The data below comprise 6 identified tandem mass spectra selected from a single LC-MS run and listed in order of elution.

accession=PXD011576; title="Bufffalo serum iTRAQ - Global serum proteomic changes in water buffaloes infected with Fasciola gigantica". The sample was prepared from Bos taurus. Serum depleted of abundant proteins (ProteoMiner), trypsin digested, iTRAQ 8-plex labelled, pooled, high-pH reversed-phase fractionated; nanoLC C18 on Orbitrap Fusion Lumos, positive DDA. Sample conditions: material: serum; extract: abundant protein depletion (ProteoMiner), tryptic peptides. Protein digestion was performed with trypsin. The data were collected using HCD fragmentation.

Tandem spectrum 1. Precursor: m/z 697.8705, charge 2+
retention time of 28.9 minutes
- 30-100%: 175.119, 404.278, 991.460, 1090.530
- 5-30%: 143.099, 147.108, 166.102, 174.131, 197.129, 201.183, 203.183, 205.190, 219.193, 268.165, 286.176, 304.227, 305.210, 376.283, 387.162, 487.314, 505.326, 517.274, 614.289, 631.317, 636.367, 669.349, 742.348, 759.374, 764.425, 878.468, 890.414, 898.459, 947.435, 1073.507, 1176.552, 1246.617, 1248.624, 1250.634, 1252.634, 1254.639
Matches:
- (+304.21)-VTMQNLNDR: 0.99
Matched intensity: 50%; Backbone bonds with an ion: 6 of 8; Precursor neutral mass: 1393.726 Da
Assigned peaks: 175.119 -> y1, 305.210 -> intact tag, 376.283 -> a1, 387.162 -> y3-NH3, 404.278 -> b1, 487.314 -> b2-H2O, 505.326 -> b2, 517.274 -> y4, 614.289 -> y5-NH3, 631.317 -> y5, 636.367 -> b3, 742.348 -> y6-NH3, 759.374 -> y6, 764.425 -> b4, 878.468 -> b5, 890.414 -> y7, 991.460 -> y8

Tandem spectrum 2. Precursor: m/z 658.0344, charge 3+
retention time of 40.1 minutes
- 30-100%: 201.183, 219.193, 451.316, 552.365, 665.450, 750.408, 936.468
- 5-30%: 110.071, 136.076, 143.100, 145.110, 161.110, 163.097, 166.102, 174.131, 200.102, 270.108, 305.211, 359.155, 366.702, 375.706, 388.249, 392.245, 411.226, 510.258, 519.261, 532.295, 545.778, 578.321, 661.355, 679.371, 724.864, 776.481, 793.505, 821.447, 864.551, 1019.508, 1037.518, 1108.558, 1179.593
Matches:
- (+304.21)-SWTAADTAAQITK(+304.21): 0.99
Matched intensity: 59%; Backbone bonds with an ion: 12 of 12; Precursor neutral mass: 1971.081 Da
Assigned peaks: 200.102 -> internal AQ, 305.211 -> intact tag, 359.155 -> internal TAAD, 388.249 -> y4-H2O 2+, 392.245 -> b1, 451.316 -> y1, 552.365 -> y2, 578.321 -> b2, 661.355 -> b3-H2O, 665.450 -> y3, 679.371 -> b3, 750.408 -> b4, 776.481 -> y4-NH3, 793.505 -> y4, 821.447 -> b5, 864.551 -> y5, 936.468 -> b6, 1019.508 -> b7-H2O, 1037.518 -> b7, 1108.558 -> b8, 1179.593 -> b9

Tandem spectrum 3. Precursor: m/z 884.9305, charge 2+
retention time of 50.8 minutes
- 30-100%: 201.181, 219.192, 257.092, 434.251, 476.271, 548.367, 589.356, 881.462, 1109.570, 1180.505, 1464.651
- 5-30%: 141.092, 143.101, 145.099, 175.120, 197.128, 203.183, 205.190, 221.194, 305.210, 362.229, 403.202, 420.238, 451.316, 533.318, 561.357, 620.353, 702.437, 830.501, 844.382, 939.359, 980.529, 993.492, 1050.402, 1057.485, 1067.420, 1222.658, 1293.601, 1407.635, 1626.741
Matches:
- [+304.2054]-GNLLQC[+58.0055]IC[+58.0055]TGNGR: 0.90
Source protein: Fibronectin (FN1, P07589); Position in protein: 254-266; Precursor neutral mass: 1767.846 Da
Assigned peaks: 175.120 -> y1, 305.210 -> intact tag, 362.229 -> b1, 403.202 -> y4, 476.271 -> b2, 561.357 -> a3, 589.356 -> b3, 702.437 -> b4, 830.501 -> b5, 939.359 -> y8, 1050.402 -> y9-NH3, 1067.420 -> y9, 1180.505 -> y10, 1293.601 -> y11, 1407.635 -> y12
Further peaks fit a co-eluting peptide: (+304.21)-EVSFNVEIPK(+304.21) (2+, m/z 885.51): 451.316 -> y1, 533.318 -> b2, 548.367 -> y2, 620.353 -> b3, 881.462 -> b5, 980.529 -> b6, 1109.570 -> b7, 1222.658 -> b8

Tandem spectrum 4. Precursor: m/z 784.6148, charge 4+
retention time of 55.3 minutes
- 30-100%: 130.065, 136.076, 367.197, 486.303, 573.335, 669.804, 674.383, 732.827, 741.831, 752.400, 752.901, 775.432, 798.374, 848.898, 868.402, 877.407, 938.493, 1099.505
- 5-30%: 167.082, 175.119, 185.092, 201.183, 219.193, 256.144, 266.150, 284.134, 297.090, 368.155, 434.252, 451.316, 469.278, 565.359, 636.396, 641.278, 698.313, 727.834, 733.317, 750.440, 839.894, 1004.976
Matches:
- [+304.2054]-ENFC[+58.0055]RNPDGSITGPWC[+58.0055]YTTSPTLR: 0.90
Source protein: Prothrombin (F2, P00735); Position in protein: 155-178; Precursor neutral mass: 3134.430 Da
Assigned peaks: 136.076 -> immonium Y, 167.082 -> internal SP-H2O, 175.119 -> y1, 185.092 -> internal SP, 434.252 -> b1, 469.278 -> y4-NH3, 486.303 -> y4, 573.335 -> y5, 669.804 -> b8 2+, 674.383 -> y6, 698.313 -> b9 2+, 732.827 -> b10-H2O 2+, 733.317 -> b10-NH3 2+, 741.831 -> b10 2+, 775.432 -> y7, 798.374 -> b11 2+, 839.894 -> b12-H2O 2+, 848.898 -> b12 2+, 868.402 -> b13-H2O 2+, 877.407 -> b13 2+, 938.493 -> y8, 1099.505 -> y9

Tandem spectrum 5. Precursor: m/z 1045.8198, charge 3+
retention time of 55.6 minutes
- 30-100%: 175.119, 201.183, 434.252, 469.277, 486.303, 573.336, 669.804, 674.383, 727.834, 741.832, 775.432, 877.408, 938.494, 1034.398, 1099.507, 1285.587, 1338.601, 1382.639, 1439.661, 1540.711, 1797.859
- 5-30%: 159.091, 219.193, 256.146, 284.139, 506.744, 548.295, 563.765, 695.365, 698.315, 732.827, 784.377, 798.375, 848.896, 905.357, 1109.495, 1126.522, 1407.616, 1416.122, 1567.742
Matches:
- [+304.2054]-ENFC[+58.0055]RNPDGSITGPWC[+58.0055]YTTSPTLR: 0.90
Source protein: Prothrombin (F2, P00735); Position in protein: 155-178; Precursor neutral mass: 3134.438 Da
Assigned peaks: 159.091 -> immonium W, 175.119 -> y1, 256.146 -> internal PW-CO, 284.139 -> internal PW, 434.252 -> b1, 469.277 -> y4-NH3, 486.303 -> y4, 506.744 -> b5 2+, 548.295 -> b2, 563.765 -> b6 2+, 573.336 -> y5, 669.804 -> b8 2+, 674.383 -> y6, 695.365 -> b3, 698.315 -> b9 2+, 732.827 -> b10-H2O 2+, 741.832 -> b10 2+, 775.432 -> y7, 798.375 -> b11 2+, 848.896 -> b12 2+, 877.408 -> b13 2+, 938.494 -> y8, 1099.507 -> y9, 1109.495 -> b6-NH3, 1126.522 -> b6, 1285.587 -> y10, 1338.601 -> b8, 1382.639 -> y11, 1416.122 -> b22-NH3 2+, 1439.661 -> y12, 1540.711 -> y13, 1797.859 -> y16

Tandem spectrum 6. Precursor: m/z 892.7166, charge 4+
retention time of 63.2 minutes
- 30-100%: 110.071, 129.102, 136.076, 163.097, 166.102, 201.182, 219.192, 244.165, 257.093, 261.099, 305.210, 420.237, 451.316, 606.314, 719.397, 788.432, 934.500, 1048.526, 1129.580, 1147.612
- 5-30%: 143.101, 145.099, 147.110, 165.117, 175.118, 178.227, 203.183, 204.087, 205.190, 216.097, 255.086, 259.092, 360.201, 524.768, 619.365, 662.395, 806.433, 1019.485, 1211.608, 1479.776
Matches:
- [+304.2054]-DWLSQNVYTC[+58.0055]QVEHNK[+304.2054]ETFQK[+304.2054]: 0.90
Precursor neutral mass: 3566.837 Da
Assigned peaks: 110.071 -> immonium H, 136.076 -> immonium Y, 216.097 -> internal SQ, 305.210 -> intact tag, 420.237 -> b1, 451.316 -> y1, 606.314 -> b2, 719.397 -> b3, 788.432 -> b4-H2O, 806.433 -> b4, 934.500 -> b5, 1048.526 -> b6, 1129.580 -> y13 2+, 1147.612 -> b7